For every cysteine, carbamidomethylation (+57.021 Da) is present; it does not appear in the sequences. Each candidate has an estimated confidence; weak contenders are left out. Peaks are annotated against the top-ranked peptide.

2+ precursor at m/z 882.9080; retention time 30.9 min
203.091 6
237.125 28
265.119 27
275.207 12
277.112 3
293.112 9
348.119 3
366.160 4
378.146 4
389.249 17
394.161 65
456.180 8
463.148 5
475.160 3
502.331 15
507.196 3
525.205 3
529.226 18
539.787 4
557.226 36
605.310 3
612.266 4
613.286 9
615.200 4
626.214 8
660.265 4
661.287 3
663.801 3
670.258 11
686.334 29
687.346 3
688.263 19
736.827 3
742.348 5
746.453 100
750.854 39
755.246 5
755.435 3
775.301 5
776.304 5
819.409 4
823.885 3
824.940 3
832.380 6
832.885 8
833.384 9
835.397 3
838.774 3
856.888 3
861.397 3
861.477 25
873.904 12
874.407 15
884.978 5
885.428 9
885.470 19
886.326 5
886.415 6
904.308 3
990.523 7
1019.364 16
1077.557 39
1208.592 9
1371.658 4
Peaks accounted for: 275.207 y2, 389.249 y3, 502.331 y4, 746.453 y6, 861.477 y7, 990.523 y8, 1077.557 y9, 1208.592 y10, 1371.658 y11, 686.334 y11 2+, 750.854 y12 2+, 832.380 y13 2+, 265.119 b2, 394.161 b3, 557.226 b4, 688.263 b5, 775.301 b6, 1019.364 b8, 742.348 y12-NH3 2+, 670.258 b5-H2O, 886.326 b7-H2O, 237.125 a2, 529.226 a4, 660.265 a5, 873.904 precursor-H2O 2+, 293.112 internal YE, 348.119 internal MSE, 463.148 internal MSED, 832.885 y13 2+ M+1, 833.384 y13 2+ M+2, 874.407 precursor-H2O 2+ M+1
Interpretation: TYEYMSEDPFLNKK
Est. probability: 99%
PTMs: none
Monoisotopic mass: 1763.8076 Da
Error: -3.5 ppm
Matched intensity: 79%
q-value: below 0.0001
Neutral mass: 1763.801 Da
Stretches of unproven order: P9-F10

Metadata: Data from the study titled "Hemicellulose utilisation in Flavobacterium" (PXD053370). Origin (species): Flavobacterium sp. F52. The sample: strain: DSM2064 (UW101); material: whole cells; medium: minimal A medium with xyloglucan. Cleavage enzyme: trypsin. Recorded on Orbitrap Fusion.